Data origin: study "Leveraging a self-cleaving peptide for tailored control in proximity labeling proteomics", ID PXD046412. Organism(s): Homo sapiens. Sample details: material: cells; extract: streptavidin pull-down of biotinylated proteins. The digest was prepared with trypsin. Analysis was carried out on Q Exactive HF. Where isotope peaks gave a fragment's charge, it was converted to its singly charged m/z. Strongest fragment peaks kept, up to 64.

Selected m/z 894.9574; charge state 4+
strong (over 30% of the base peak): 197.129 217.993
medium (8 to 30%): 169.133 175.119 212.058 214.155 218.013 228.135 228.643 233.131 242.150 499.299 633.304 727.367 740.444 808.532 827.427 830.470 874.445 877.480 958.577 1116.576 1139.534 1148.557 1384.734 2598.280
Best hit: QLSPTEAFPVLVGDM(ox)DNSGSLNAQVIHQLGPGLR
Conf.: 60%
Also possible: none of these - 40%
Neutral mass: 3575.800 Da
What each peak is:
- 175.12: y1
- 214.16: a2
- 242.15: b2
- 499.30: y5
- 727.37: b7
- 740.44: y7
- 830.47: y16++
- 874.45: b8
- 1139.53: y22-NH3++